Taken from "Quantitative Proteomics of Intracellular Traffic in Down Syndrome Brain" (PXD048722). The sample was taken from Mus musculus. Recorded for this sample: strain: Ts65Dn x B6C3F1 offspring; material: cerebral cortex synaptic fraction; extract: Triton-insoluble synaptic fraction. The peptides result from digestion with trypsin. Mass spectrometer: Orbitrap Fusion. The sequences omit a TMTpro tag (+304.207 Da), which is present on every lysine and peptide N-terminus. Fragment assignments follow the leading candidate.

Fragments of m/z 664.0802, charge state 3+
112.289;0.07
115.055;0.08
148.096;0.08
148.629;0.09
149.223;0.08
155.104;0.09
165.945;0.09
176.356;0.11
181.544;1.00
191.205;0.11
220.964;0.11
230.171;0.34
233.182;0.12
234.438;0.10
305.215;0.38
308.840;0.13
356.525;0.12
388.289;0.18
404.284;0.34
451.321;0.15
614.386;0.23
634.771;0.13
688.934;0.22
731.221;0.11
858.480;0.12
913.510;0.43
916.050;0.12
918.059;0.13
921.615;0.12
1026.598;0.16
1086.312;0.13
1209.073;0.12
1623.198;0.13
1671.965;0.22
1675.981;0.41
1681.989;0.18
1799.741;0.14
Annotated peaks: 451.321 [y1]; 614.386 [y2]; 913.510 [y5]; 1026.598 [y6]; 404.284 [b1]; 688.934 [b7 2+]; 305.215 [whole tag]
Top candidate: VQKIGQNYK
Match probability: 0.98
Modified residues: only the fixed ones
Calculated mass: 1989.2193 Da
Protein: Synapsin-1 (Syn1, O88935)
Residues: 316-324
Precursor neutral mass: 1989.219 Da